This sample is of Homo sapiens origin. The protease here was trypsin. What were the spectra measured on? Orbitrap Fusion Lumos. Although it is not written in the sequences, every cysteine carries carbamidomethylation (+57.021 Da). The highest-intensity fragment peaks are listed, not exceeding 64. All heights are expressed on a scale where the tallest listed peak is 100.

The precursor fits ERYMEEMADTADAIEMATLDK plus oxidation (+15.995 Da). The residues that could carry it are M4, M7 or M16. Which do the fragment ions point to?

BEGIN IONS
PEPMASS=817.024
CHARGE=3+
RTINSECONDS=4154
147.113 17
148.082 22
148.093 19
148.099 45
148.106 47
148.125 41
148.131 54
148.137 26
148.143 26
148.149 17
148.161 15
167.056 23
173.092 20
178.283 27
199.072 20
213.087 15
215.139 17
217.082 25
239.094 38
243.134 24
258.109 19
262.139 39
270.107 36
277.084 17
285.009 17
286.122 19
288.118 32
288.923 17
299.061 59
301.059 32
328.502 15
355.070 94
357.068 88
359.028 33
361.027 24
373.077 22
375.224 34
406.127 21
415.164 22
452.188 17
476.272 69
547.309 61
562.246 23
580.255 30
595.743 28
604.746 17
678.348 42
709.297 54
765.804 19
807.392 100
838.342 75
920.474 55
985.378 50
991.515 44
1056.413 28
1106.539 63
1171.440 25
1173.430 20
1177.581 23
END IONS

For b4 at 580.255, b5 at 709.297 and b6 at 838.342, M7 gives a match and placement on M4 gives none. M7, not M16, is consistent with y7 at 807.392, y8 at 920.474 and y10 at 1106.539. The location is M7: ERYMEEM[Oxidation]ADTADAIEMATLDK.

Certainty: 0.99
Peak identities:
y1	147.113
internal-TA	173.092
internal-DT-H2O	199.072
internal-TL	215.139
internal-DT	217.082
internal-IE	243.134
internal-ADA	258.109
y2	262.139
internal-ADT-H2O	270.107
internal-EM[Oxidation]	277.084
internal-ADT	288.118
y3	375.224
internal-EEM[Oxidation]	406.127
y4	476.272
y5	547.309
b4-H2O	562.246
b4	580.255
y6	678.348
b5	709.297
y7	807.392
b6	838.342
y8	920.474
b7	985.378
y9	991.515
b8	1056.413
y10	1106.539
b9	1171.440
y11	1177.581